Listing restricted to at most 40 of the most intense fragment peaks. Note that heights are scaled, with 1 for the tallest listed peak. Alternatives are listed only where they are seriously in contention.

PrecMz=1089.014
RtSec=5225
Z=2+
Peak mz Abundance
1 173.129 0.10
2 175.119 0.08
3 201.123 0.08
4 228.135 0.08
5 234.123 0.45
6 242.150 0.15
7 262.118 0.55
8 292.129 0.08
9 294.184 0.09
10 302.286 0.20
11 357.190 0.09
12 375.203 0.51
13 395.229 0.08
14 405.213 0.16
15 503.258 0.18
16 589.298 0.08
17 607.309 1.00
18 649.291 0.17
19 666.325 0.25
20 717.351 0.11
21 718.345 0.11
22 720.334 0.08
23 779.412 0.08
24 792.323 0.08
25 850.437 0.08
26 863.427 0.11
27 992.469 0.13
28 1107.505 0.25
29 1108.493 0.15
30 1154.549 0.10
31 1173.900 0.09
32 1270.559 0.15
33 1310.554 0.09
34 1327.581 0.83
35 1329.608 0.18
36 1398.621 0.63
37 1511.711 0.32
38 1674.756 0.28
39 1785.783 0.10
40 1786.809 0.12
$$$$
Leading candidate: NFLQYLAGYDEQQPDTFK
Certainty: confident
Also possible: none close
Modified residues: none
Chemical formula: C100H141N23O32
Explained intensity: 84%
Cleavages seen: 13 of 17
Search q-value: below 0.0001
Protein: Rab GDP dissociation inhibitor (GDIC1, D8LRP8)
Position in protein: 171-188
Stretches of unproven order: N1-F2, P14-D15, F17-K18
Peak labels: 607.309 = y5 | 1327.581 = y11 | 1398.621 = y12 | 262.118 = b2 | 375.203 = b3 | 234.123 = a2 | 1511.711 = y13 | 1674.756 = y14 | 1107.505 = y9 | 666.325 = b5 | 503.258 = b4 | 649.291 = b5-NH3 | 405.213 = int LQY | 1270.559 = y10 | 242.150 = int LQ | 992.469 = y8 | 718.345 = y6-NH3 | 863.427 = y7 | 717.351 = y6-H2O | 1785.783 = y15-NH3 | 294.184 = y2 | 1310.554 = y11-NH3 | 357.190 = b3-H2O | 395.229 = y3 | 292.129 = int QY | 589.298 = y5-H2O | 850.437 = b7 | 779.412 = b6

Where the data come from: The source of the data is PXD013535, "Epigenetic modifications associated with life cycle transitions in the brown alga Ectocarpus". Taxonomy: Ectocarpus siliculosus. Sample details: strain: Ec32; material: histones from isolated nuclei; extract: acid-extracted histones, SDS-PAGE gel band, protease digest. Protease used: trypsin. Spectra from Q Exactive HF-X, fragmentation method HCD.